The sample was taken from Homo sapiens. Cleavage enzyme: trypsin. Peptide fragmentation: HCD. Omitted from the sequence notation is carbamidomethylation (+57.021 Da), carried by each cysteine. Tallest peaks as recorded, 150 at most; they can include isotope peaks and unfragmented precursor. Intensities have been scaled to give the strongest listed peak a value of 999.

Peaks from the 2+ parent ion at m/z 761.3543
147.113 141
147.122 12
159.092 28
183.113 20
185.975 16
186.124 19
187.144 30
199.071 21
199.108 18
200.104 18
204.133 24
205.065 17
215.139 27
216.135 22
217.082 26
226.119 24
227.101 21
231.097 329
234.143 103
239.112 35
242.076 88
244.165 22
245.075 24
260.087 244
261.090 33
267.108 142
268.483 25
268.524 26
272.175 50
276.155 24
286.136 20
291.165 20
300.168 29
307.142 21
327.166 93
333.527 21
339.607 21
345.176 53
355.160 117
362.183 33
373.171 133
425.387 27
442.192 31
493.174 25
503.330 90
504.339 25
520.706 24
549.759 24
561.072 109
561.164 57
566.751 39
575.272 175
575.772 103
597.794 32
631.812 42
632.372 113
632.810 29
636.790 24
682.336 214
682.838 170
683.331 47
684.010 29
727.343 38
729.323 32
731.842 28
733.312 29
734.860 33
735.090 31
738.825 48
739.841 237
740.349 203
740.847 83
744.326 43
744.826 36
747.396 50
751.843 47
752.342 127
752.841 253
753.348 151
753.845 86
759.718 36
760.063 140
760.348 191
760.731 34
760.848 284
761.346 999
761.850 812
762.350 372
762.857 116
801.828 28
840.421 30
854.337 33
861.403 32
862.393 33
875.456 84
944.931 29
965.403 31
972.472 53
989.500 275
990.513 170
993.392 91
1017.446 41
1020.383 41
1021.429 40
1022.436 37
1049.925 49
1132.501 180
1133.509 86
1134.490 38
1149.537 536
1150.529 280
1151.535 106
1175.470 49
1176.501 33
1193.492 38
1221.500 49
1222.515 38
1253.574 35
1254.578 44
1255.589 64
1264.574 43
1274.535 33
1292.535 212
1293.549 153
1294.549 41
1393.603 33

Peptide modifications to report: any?
Yes, specifically carbamylation on the N-terminus.

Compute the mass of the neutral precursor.
1520.694 Da, from (m/z − 1.00728) × 2.

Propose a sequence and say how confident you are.
- [Carbamyl]-DTICNQDERISK (prob. 99%)

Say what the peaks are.
y1+ 147.11; y2+ 234.14; y4+ 503.33; y5+ 632.37; y6+ 747.40; y7+ 875.46; y8+ 989.50; y9+ 1149.54; y9++ 575.27; y10++ 631.81; y11++ 682.34; b2+ 260.09; b3+ 373.17; b9+ 1175.47; y2-H2O+ 216.14; y8-NH3+ 972.47; y9-NH3+ 1132.50; y9-NH3++ 566.75; b2-H2O+ 242.08; b3-H2O+ 355.16; a3+ 345.18; precursor-H2O++ 752.34; precursor-NH3++ 752.84; precursor++ 761.35; int(TI-CO) 187.14; int(TI) 215.14; int(DE-CO) 217.08; int(DE) 245.08; b2+ isotope 261.09; y9++ isotope 575.77; y11++ isotope 682.84; precursor-NH3++ isotope 753.35; precursor-NH3++ 2nd isotope 753.85; precursor++ isotope 761.85; precursor++ 2nd isotope 762.35; precursor++ 3rd isotope 762.86; y9-NH3+ isotope 1133.51

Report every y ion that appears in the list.
y1, y2, y4, y5, y6, y7, y8, y9, y10 and y11.

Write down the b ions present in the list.
b2, b3 and b9.

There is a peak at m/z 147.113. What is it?
The m/z 147.113 peak is y1+, meaning the last residue (K), charge 1+.

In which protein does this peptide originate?
Coronin-1C (CORO1C, Q9ULV4), residues 453 to 464.